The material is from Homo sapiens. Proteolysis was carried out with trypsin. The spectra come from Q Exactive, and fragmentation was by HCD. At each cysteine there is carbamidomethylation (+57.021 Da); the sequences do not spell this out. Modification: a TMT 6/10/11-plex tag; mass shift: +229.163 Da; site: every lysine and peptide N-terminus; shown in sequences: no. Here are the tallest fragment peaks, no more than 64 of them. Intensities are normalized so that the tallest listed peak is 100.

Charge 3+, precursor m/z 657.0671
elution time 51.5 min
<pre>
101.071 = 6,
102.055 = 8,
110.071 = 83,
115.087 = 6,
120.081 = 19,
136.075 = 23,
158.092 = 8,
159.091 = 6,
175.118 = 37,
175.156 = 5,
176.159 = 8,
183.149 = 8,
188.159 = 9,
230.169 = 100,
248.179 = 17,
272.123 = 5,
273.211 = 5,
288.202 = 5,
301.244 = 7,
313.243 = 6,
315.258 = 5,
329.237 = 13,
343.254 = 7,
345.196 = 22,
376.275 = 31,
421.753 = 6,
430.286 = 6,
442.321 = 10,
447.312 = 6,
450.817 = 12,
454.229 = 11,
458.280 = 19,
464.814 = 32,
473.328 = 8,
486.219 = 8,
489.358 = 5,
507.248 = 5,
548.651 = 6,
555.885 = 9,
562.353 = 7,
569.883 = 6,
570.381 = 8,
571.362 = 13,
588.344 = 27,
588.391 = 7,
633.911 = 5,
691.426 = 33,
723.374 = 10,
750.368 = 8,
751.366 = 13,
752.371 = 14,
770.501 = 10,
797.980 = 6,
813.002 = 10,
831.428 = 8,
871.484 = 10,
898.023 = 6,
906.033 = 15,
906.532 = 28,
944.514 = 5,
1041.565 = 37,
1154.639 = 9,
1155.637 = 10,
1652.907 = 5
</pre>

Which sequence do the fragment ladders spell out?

With a charge of 3+, the precursor at m/z 657.0671 amounts to 1968.179 Da as a neutral molecule.

y series | from C-terminus | start H2O + H+ (19.018):
y1 175.118: +156.100 = R
y2 288.202: +113.084 = L/I
y 588.344: +300.142 = tentatively H + Y, or N + W, order unknown
y 831.428: +243.084 = tentatively D + Q, or E + N, or G + W, order unknown
y 944.514: +113.086 = L/I
y 1041.565: +97.051 = P
Beyond the last y ion, up to the whole peptide (MH+): 927.62 = residues left unassigned

b series, reading in from the N-terminus, initial value a proton (1.007):
b1 345.196: +344.189 = D with the terminal +229.16
b2 458.280: +113.084 = L/I
b3 571.362: +113.082 = L/I

The complement of y 1041.565 lies 357.27 from b 571.362: K(+229.16)

Sequence with mass gaps: DLLKPL[gap 243.084][gap 300.142]LR. Leu and Ile weigh the same, so both are written L.

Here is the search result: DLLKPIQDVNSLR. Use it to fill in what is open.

243.084 = QD (calculated 243.086)
300.142 = VNS (calculated 300.143)
Its calculated mass is 1968.177 Da, and the precursor gives 1968.179.

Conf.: confident, 99%
Marked peaks:
101.071 imm. Q
158.092 y(1)-NH3+
175.118 y(1)+
230.169 intact tag
288.202 y(2)+
345.196 b(1)+
430.286 a(2)+
454.229 int PIQD
458.280 b(2)+
464.814 b(4)++
569.883 b(6)++
570.381 b(6)++ isotope
571.362 b(3)+
588.344 y(5)+
633.911 b(7)++
691.426 b(8)++
797.980 b(10)++
813.002 y(12)++
831.428 y(7)+
944.514 y(8)+
1041.565 y(9)+